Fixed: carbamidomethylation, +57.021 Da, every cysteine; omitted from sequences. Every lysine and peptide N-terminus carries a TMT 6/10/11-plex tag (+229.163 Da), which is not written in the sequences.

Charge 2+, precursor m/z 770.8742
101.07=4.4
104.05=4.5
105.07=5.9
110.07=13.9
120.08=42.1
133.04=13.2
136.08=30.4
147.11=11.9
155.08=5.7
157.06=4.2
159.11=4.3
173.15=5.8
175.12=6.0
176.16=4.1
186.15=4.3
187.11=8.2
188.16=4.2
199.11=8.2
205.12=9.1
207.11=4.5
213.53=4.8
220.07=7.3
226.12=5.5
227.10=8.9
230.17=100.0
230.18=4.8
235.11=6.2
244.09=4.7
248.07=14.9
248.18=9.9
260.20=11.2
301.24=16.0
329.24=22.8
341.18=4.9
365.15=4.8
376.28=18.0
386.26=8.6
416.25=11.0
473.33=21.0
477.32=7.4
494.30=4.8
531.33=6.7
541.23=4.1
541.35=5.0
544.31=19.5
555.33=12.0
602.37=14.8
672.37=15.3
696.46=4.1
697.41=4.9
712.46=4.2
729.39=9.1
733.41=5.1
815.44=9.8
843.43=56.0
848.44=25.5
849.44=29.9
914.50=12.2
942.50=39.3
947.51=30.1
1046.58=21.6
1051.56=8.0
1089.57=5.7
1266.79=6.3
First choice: WQQGNVFSCSV
Assignment confidence: secure
PTMs: only the fixed ones | Elemental formula: C65[13C]4H102N17[15N]O20S | Monoisotopic mass: 1539.7343 Da | Explained intensity: 43% | Cleavages seen: 9 of 10 | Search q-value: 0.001 | Observed mass: 1539.734 Da | Cleavage: one end was not made by the enzyme | Order not shown by the fragments: S10-V11
Labelled peaks: 101.07 -> immonium Q; 120.08 -> immonium F; 133.04 -> immonium C(cam); 187.11 -> y2-H2O+; 205.12 -> y2+; 230.17 -> intact tag; 365.15 -> y3+; 416.25 -> b1+; 544.31 -> b2+; 672.37 -> b3+; 729.39 -> b4+; 815.44 -> a5+; 843.43 -> b5+; 914.50 -> a6+; 942.50 -> b6+; 1089.57 -> b7+

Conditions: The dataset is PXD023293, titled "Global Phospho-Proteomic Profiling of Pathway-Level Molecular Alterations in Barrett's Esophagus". The sample material stems from Homo sapiens. The sample: material: esophageal biopsy; multiplexed: Barrett's esophagus, paired adjacent normal and non-Barrett's control biopsies. Digest: trypsin. Instrument for these spectra: Q Exactive HF-X. Fragment m/z values are singly charged equivalents where a charge could be assigned, and as recorded otherwise.